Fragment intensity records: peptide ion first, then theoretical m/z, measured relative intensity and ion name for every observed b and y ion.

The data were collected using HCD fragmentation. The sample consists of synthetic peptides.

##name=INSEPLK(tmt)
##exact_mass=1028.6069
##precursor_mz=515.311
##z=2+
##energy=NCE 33
MZ: 228.1343, rel: 21, ion: b2
MZ: 315.1663, rel: 9, ion: b3
MZ: 376.2757, rel: 19, ion: y1
MZ: 444.2089, rel: 4, ion: b4
MZ: 489.3598, rel: 7, ion: y2
MZ: 586.4125, rel: 100, ion: y3
MZ: 715.4551, rel: 4, ion: y4
MZ: 802.4872, rel: 21, ion: y5
MZ: 916.5301, rel: 3, ion: y6

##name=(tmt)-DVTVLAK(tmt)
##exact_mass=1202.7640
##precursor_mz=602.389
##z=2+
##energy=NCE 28
MZ: 345.1971, rel: 100, ion: b1
MZ: 376.2757, rel: 50, ion: y1
MZ: 444.2656, rel: 50, ion: b2
MZ: 447.3128, rel: 75, ion: y2
MZ: 545.3132, rel: 50, ion: b3
MZ: 560.3969, rel: 75, ion: y3
MZ: 644.3817, rel: 50, ion: b4
MZ: 659.4653, rel: 50, ion: y4
MZ: 757.4657, rel: 50, ion: b5
MZ: 760.5130, rel: 50, ion: y5
MZ: 828.5028, rel: 50, ion: b6
MZ: 859.5814, rel: 50, ion: y6

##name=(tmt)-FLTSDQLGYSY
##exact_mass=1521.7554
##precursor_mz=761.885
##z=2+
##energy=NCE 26
MZ: 182.0812, rel: 10, ion: y1
MZ: 269.1132, rel: 33, ion: y2
MZ: 377.2386, rel: 3, ion: b1
MZ: 432.1765, rel: 5, ion: y3
MZ: 490.3227, rel: 8, ion: b2
MZ: 591.3704, rel: 13, ion: b3
MZ: 602.2820, rel: 5, ion: y5
MZ: 678.4024, rel: 8, ion: b4
MZ: 793.4293, rel: 15, ion: b5
MZ: 921.4879, rel: 67, ion: b6
MZ: 1034.5720, rel: 46, ion: b7
MZ: 1091.5934, rel: 100, ion: b8
MZ: 1254.6567, rel: 33, ion: b9

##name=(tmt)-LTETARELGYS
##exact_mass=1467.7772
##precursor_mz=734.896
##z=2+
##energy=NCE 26
MZ: 269.1132, rel: 13, ion: y2
MZ: 326.1347, rel: 4, ion: y3
MZ: 343.2543, rel: 53, ion: b1
MZ: 444.3019, rel: 12, ion: b2
MZ: 451.2689, rel: 22, ion: b6++
MZ: 515.7902, rel: 22, ion: b7++
MZ: 568.2613, rel: 4, ion: y5
MZ: 572.3322, rel: 16, ion: b8++
MZ: 573.3445, rel: 32, ion: b3
MZ: 600.8429, rel: 19, ion: b9++
MZ: 674.3922, rel: 13, ion: b4
MZ: 682.3746, rel: 100, ion: b10++
MZ: 724.3624, rel: 6, ion: y6
MZ: 745.4293, rel: 14, ion: b5
MZ: 795.3995, rel: 8, ion: y7
MZ: 896.4472, rel: 28, ion: y8
MZ: 901.5305, rel: 4, ion: b6
MZ: 1126.5375, rel: 53, ion: y10
MZ: 1200.6786, rel: 4, ion: b9

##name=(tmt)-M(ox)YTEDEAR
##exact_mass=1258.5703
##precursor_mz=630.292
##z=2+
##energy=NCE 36
MZ: 175.1190, rel: 70, ion: y1
MZ: 246.1561, rel: 63, ion: y2
MZ: 375.1987, rel: 100, ion: y3
MZ: 377.2056, rel: 11, ion: b1
MZ: 490.2256, rel: 22, ion: y4
MZ: 619.2682, rel: 18, ion: y5
MZ: 641.3166, rel: 3, ion: b3
MZ: 720.3159, rel: 10, ion: y6
MZ: 770.3592, rel: 10, ion: b4
MZ: 883.3792, rel: 32, ion: y7
MZ: 885.3862, rel: 23, ion: b5
MZ: 1014.4288, rel: 17, ion: b6
MZ: 1085.4658, rel: 3, ion: b7

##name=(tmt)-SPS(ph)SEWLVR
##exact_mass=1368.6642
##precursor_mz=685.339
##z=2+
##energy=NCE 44
MZ: 175.1190, rel: 100, ion: y1
MZ: 274.1874, rel: 16, ion: y2
MZ: 317.2022, rel: 66, ion: b1
MZ: 387.2714, rel: 12, ion: y3
MZ: 414.2550, rel: 3, ion: b2
MZ: 573.3508, rel: 36, ion: y4
MZ: 702.3933, rel: 4, ion: y5
MZ: 789.4254, rel: 7, ion: y6
MZ: 797.3280, rel: 3, ion: b5

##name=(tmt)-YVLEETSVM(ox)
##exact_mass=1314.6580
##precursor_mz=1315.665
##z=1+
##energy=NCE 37
MZ: 166.0532, rel: 4, ion: y1
MZ: 265.1216, rel: 2, ion: y2
MZ: 393.2336, rel: 100, ion: b1
MZ: 492.3019, rel: 97, ion: b2
MZ: 605.3860, rel: 60, ion: b3
MZ: 734.4286, rel: 76, ion: b4
MZ: 863.4712, rel: 58, ion: b5
MZ: 964.5189, rel: 29, ion: b6
MZ: 1051.5509, rel: 17, ion: b7
MZ: 1150.6193, rel: 1, ion: b8

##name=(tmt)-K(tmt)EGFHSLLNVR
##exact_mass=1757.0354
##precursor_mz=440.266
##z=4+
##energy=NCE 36
MZ: 175.1190, rel: 21, ion: y1
MZ: 274.1874, rel: 6, ion: y2
MZ: 294.2177, rel: 2, ion: b1++
MZ: 353.2113, rel: 14, ion: b5+++
MZ: 358.7390, rel: 11, ion: b2++
MZ: 382.2220, rel: 18, ion: b6+++
MZ: 387.2497, rel: 44, ion: b3++
MZ: 388.2303, rel: 25, ion: y3
MZ: 419.7483, rel: 3, ion: y7++
MZ: 419.9167, rel: 2, ion: b7+++
MZ: 460.7839, rel: 100, ion: b4++
MZ: 501.3144, rel: 56, ion: y4
MZ: 528.6485, rel: 4, ion: b10+++
MZ: 529.3134, rel: 25, ion: b5++
MZ: 572.8294, rel: 10, ion: b6++
MZ: 614.3984, rel: 24, ion: y5
MZ: 629.3714, rel: 2, ion: b7++
MZ: 701.4304, rel: 31, ion: y6
MZ: 773.4922, rel: 2, ion: b3
MZ: 838.4894, rel: 2, ion: y7
MZ: 920.5605, rel: 3, ion: b4